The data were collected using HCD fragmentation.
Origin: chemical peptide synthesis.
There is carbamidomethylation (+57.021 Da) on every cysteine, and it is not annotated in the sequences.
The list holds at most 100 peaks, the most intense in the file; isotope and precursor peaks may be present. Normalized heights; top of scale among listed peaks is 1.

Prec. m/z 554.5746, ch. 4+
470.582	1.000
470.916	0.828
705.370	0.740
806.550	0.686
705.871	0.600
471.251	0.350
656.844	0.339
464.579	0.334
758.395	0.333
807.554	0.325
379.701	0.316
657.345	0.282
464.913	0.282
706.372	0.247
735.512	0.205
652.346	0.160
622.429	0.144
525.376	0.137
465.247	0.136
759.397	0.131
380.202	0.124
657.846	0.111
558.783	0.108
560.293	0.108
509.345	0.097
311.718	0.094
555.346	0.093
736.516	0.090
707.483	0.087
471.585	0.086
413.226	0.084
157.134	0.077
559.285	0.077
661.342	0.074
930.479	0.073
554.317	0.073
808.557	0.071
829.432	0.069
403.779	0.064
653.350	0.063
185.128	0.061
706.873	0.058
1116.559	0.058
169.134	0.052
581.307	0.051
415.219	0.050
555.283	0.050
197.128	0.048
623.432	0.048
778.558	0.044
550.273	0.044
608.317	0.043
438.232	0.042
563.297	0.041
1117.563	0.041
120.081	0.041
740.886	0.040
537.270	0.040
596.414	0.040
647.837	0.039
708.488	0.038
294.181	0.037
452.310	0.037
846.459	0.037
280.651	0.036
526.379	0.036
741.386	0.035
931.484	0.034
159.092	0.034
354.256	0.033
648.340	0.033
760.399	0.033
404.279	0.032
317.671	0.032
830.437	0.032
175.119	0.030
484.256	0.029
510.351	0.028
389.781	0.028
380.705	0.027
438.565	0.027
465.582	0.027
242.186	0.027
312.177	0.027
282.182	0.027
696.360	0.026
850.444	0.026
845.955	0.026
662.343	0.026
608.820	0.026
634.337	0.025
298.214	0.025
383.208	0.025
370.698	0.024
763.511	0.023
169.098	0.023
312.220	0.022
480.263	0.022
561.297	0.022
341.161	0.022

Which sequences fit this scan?
ALLKVPLAPPVWTAPTFTHR - near certain, 99%

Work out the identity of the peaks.
120.081 (imm F), 157.134 (a2), 159.092 (imm W), 169.098 (int. AP), 169.134 (int. VP-CO), 175.119 (y1), 185.128 (b2), 197.128 (int. VP), 242.186 (int. LK), 280.651 (y4++), 282.182 (int. PLA), 294.181 (int. PPV), 298.214 (b3), 311.718 (b6++), 312.177 (y2), 312.220 (b6++ isotope), 370.698 (y6-H2O++), 379.701 (y6++), 380.202 (y6++ isotope), 380.705 (y6++ 2nd isotope), 383.208 (int. PVW), 403.779 (b8++), 404.279 (b8++ isotope), 413.226 (y3), 415.219 (y7++), 438.232 (y11+++), 438.565 (y11+++ isotope), 452.310 (b9++), 470.582 (y12+++), 470.916 (y12+++ isotope), 471.251 (y12+++ 2nd isotope), 471.585 (y12+++ 3rd isotope), 480.263 (int. PPVW), 484.256 (int. PVWT), 525.376 (b5), 526.379 (b5 isotope), 550.273 (y9-NH3++), 558.783 (y9++), 559.285 (y9++ isotope), 560.293 (y4), 561.297 (y4 isotope), 581.307 (int. PPVWT), 608.317 (y10++), 608.820 (y10++ isotope), 622.429 (b6), 623.432 (b6 isotope), 647.837 (y11-H2O++), 648.340 (y11-H2O++ isotope), 652.346 (int. PPVWTA), 653.350 (int. PPVWTA isotope), 656.844 (y11++), 657.345 (y11++ isotope), 657.846 (y11++ 2nd isotope), 661.342 (y5), 662.343 (y5 isotope), 696.360 (y12-H2O++), 705.370 (y12++), 705.871 (y12++ isotope), 706.372 (y12++ 2nd isotope), 706.873 (y12++ 3rd isotope), 735.512 (b7), 736.516 (b7 isotope), 740.886 (y13++), 741.386 (y13++ isotope), 758.395 (y6), 759.397 (y6 isotope), 760.399 (y6 2nd isotope), 778.558 (a8), 806.550 (b8), 807.554 (b8 isotope), 808.557 (b8 2nd isotope), 829.432 (y7), 830.437 (y7 isotope), 845.955 (y15++), 846.459 (y15++ isotope), 930.479 (y8), 931.484 (y8 isotope), 1116.559 (y9), 1117.563 (y9 isotope)